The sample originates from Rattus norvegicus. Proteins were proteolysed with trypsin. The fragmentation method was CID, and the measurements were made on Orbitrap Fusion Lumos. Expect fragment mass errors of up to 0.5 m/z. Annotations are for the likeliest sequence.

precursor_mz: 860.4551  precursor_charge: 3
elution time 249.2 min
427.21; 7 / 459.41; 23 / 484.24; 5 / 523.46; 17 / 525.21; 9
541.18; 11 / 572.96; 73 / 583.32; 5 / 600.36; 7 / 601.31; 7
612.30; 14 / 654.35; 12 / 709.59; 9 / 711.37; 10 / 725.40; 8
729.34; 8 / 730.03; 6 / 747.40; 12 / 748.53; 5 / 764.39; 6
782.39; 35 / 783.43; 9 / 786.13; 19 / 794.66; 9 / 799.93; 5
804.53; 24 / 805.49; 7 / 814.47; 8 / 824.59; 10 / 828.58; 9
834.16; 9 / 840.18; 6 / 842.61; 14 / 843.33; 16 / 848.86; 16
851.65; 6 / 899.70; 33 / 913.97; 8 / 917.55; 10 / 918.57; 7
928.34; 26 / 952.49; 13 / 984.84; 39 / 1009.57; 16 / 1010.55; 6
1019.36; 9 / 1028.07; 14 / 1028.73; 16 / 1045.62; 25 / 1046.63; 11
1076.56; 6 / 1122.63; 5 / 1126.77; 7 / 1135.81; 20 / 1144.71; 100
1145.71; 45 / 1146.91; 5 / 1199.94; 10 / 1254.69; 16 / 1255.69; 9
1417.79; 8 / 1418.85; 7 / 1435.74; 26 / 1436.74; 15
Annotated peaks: y4 525.21; y5 612.30; y6 725.40; y7 782.39; y9 952.49; y10 1009.57; y11 1122.63; y14 1435.74; b4 600.36; b5 747.40; b6 804.53; b7 917.55; b7++ 459.41; b8 1045.62; b8++ 523.46; b9 1144.71; b9++ 572.96; b13++ 786.13; b14++ 814.47; b15++ 843.33; b16++ 899.70; b17++ 928.34; b18++ 984.84; b19++ 1028.07; b21++ 1135.81; b22++ 1199.94; y7-H2O 764.39; y14-H2O 1417.79; b15-H2O++ 834.16; b5 iso1 748.53; y7 iso1 783.43; b7 iso1 918.57; y10 iso1 1010.55; b8 iso1 1046.63; b9 iso1 1145.71; y14-H2O iso1 1418.85; y14 iso1 1436.74
Candidate: (+229.16)-ELGAFGLQVPSELGGLGLSNTQY [confident, 99%]
Mods: a TMT 6/10/11-plex tag on the N-terminus
Calculated monoisotopic mass: 2578.3482 Da
Precursor mass error: -1.8 ppm
Bond coverage: 16 of 22
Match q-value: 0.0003
Source protein: Very long-chain specific acyl-CoA dehydrogenase, mitochondrial (Acadvl, P45953)
Position in protein: 138-160
Observed mass: 2578.343 Da